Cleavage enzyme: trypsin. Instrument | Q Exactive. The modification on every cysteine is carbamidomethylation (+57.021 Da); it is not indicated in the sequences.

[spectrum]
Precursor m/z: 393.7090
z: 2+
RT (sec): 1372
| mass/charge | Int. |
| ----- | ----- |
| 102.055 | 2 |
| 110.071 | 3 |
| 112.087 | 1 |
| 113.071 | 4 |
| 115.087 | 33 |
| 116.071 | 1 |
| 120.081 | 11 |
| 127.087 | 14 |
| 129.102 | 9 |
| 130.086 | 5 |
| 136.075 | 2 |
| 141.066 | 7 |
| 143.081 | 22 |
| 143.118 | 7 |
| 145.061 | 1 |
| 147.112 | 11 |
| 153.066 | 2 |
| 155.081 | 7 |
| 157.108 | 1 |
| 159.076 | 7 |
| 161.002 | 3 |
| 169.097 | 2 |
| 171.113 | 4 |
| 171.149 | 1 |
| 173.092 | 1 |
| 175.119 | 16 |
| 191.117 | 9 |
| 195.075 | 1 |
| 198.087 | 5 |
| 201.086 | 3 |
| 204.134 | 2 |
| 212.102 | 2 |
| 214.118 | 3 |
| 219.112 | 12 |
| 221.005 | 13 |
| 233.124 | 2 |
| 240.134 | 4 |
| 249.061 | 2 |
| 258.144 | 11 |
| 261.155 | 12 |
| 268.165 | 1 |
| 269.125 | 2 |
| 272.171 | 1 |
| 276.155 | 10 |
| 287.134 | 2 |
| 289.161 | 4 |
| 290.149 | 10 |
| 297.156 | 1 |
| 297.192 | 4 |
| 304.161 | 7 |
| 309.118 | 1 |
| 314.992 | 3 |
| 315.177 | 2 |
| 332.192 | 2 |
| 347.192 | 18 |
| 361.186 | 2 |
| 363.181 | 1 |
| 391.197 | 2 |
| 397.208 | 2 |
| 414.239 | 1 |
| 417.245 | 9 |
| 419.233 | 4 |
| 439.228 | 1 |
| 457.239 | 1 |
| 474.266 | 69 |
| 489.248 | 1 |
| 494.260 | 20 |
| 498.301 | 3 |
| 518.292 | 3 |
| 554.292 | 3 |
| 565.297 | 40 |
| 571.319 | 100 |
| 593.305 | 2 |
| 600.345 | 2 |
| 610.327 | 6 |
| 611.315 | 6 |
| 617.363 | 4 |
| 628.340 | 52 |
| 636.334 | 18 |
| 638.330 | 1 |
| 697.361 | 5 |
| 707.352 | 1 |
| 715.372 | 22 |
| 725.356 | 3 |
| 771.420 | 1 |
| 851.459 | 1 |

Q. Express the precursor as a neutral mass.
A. 785.403 Da, the result of (m/z minus 1.00728) times 2.

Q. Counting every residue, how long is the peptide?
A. Its length is 8 residues.

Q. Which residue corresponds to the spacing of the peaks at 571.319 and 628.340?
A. The distance between the peaks is 57.021, which fits the residue mass of glycine (G), 57.021.

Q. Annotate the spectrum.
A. 175.119 (y1), 304.161 (y2), 417.245 (y3), 474.266 (y4), 571.319 (y5), 628.340 (y6), 715.372 (y7), 159.076 (b2), 157.108 (y1-H2O), 287.134 (y2-NH3), 457.239 (y4-NH3), 554.292 (y5-NH3), 610.327 (y6-H2O), 611.315 (y6-NH3), 697.361 (y7-H2O), 141.066 (b2-H2O), 198.087 (b3-H2O), 127.087 (int. GP-CO), 143.118 (int. GL-CO), 145.061 (int. SG), 155.081 (int. GP), 171.113 (int. GL), 212.102 (int. GPG), 268.165 (int. PGL), 397.208 (int. PGLE), 102.055 (Imm-E), 112.087 (Imm-R-NH3)

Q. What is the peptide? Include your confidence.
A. ASGPGLER (confident)

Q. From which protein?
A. Filamin-C (Flnc, Q8VHX6), residues 1161 to 1168.

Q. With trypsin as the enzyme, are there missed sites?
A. The peptide contains none.

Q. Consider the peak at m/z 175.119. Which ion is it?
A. The peak at m/z 175.119 comes from y1, that is, the last residue (R), charge 1+.